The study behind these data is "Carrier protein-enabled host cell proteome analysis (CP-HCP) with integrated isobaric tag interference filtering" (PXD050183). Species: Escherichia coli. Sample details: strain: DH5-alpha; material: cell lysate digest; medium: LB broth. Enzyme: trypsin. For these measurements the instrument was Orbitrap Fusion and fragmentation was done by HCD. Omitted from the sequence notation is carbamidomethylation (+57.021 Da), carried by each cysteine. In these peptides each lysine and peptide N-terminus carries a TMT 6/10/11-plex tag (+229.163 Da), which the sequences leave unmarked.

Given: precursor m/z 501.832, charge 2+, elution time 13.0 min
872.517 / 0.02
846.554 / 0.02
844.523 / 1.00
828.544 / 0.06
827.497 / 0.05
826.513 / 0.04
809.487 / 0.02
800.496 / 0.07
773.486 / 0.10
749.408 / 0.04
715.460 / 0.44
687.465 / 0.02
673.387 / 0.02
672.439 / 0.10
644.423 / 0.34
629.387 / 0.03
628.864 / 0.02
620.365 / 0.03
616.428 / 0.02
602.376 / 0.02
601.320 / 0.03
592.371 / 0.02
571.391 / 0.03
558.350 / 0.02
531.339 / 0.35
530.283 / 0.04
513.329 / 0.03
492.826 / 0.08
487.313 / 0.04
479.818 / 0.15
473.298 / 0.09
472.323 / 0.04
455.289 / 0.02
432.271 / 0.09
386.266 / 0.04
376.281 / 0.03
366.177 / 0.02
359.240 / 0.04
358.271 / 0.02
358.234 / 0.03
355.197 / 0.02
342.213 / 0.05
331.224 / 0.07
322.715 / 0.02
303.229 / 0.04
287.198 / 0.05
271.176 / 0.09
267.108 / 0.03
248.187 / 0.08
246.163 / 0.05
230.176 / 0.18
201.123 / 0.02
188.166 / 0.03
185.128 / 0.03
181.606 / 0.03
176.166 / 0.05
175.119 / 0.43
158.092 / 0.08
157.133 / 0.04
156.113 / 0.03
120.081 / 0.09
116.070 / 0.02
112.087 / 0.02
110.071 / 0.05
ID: TTVIALR (prob. 0.99)
Modifications: only the fixed ones
Molecular formula: C42[13C]4H84N11[15N]O12
Calculated monoisotopic mass: 1001.6436 Da
Bonds covered: 6 of 6
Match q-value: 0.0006
Taxon: Escherichia coli
Neutral mass: 1001.649 Da
Fragment ions: {"715.46": "b5", "175.12": "y1", "531.34": "b3", "644.42": "b4", "672.44": "y6", "432.27": "b2", "271.18": "y2-17", "492.83": "parent-18(2+)", "158.09": "y1-17", "331.22": "b1", "828.54": "b6", "342.21": "y3-17", "303.23": "a1", "359.24": "y3", "157.13": "IA-28 internal", "472.32": "y4", "571.39": "y5", "185.13": "IA internal", "513.33": "b3-18", "455.29": "y4-17", "687.47": "a5", "616.43": "a4", "201.12": "TV internal", "112.09": "imm. R-17"}